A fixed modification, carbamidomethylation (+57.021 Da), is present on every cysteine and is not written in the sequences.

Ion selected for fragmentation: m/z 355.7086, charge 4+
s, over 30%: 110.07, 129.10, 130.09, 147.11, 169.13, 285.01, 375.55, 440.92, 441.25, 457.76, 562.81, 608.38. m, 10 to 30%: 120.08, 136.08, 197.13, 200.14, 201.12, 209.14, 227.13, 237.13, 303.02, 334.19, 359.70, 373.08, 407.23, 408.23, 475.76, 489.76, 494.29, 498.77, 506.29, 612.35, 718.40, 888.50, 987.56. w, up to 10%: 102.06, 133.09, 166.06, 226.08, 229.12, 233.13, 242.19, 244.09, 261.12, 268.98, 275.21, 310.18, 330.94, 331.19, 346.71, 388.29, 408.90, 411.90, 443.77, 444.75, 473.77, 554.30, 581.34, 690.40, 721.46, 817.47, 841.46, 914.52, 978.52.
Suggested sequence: VPVHVERPVPYK - 99%
Molecular formula: C67H106N18O16; Monoisotopic mass: 1418.8034 Da; Backbone bonds with an ion: 10 of 11; Organism: Drosophila melanogaster; Measured neutral mass: 1418.805 Da
Peak assignments:
m/z 562.81: y9++
m/z 169.13: a2+
m/z 129.10: y1-H2O+
m/z 110.07: immonium H
m/z 375.55: y9+++
m/z 441.25: y11+++ isotope
m/z 147.11: y1+
m/z 440.92: y11+++
m/z 457.76: b8++
m/z 130.09: y1-NH3+
m/z 237.13: internal VH
m/z 407.23: y3+
m/z 494.29: y8++
m/z 612.35: y10++
m/z 136.08: immonium Y
m/z 718.40: internal PVHVER
m/z 987.56: y8+
m/z 197.13: b2+
m/z 888.50: y7+
m/z 209.14: internal VH-CO
m/z 201.12: internal VE-CO
m/z 334.19: internal PVH
m/z 233.13: internal PY-CO
m/z 310.18: y2+
m/z 330.94: y11++++
m/z 102.06: immonium E
m/z 229.12: internal VE
m/z 914.52: b8+
m/z 261.12: internal PY
m/z 817.47: b7+
m/z 554.30: y9-NH3++
m/z 331.19: y11++++ isotope
m/z 444.75: y7++

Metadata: Source species: Drosophila melanogaster. Recorded for this sample: material: third instar larvae; genotype: mef2-Gal4 > UAS-Nep4A::roGFP (muscle overexpression of GFP-tagged Nep4); treatment: bait: Nep4A::roGFP; extract: anti-GFP pull-down, on-bead tryptic digest. Proteins were proteolysed with trypsin. Spectra were acquired on Q Exactive.